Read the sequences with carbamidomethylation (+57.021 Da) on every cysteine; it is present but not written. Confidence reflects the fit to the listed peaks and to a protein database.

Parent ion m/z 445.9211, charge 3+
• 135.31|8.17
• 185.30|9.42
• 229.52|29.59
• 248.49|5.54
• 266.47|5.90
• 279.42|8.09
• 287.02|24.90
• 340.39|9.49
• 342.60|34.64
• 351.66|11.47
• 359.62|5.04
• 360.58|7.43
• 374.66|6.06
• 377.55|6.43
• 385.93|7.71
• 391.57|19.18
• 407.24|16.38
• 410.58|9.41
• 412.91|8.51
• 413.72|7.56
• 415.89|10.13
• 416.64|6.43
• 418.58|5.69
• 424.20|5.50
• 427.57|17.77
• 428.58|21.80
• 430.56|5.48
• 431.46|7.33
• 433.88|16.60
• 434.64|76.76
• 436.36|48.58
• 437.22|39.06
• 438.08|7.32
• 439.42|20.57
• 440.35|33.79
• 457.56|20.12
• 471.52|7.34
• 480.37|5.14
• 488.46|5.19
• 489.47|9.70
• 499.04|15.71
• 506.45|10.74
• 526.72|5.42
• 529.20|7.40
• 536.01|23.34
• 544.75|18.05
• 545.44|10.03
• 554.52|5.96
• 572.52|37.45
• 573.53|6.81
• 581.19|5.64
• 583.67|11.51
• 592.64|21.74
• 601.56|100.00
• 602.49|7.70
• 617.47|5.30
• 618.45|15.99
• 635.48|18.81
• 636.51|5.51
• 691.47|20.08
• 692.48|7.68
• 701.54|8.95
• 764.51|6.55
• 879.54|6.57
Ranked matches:
* K(+6)LEEEEDGK(+6)LK(+6) - very strong, 99%
Matched intensity: 45%
Organism: Homo sapiens
Neutral mass: 1334.741 Da
Order taken from the database: G8-K9, L10-K11
Peak annotations:
ion	m/z
y2 +LK(+6)	266.47
y4 +GK(+6)	457.56
y4++	229.52
y5 +D	572.52
y5++	287.02
y6 +E	701.54
y6++	351.66
y7++ +E	415.89
y8++ +E	480.37
y9++ +E	544.75
y10++ +L	601.56
b3 +K(+6)LE	377.55
b4 +E	506.45
b5 +E	635.48
b6 +E	764.51
b7 +D	879.54
y1-H2O	135.31
y4-H2O	439.42
y5-H2O	554.52
b4-H2O	488.46
b4-NH3	489.47
b5-H2O	617.47
b10-H2O++	583.67
b9++ or y9-H2O++	536.01
b10++ or y10-H2O++	592.64
y5 isotope	573.53
b5 isotope	636.51

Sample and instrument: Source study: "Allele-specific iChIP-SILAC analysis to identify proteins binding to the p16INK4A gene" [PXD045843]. Sample origin: Homo sapiens. Experimental condition: strain: HCT116; material: cells; treatment: anti-FLAG immunoprecipitation (iChIP of p16INK4A locus). Proteolysis was carried out with trypsin. These are CID spectra acquired on LTQ Orbitrap Velos. Fragment masses are of low resolution, good to about 0.5 m/z.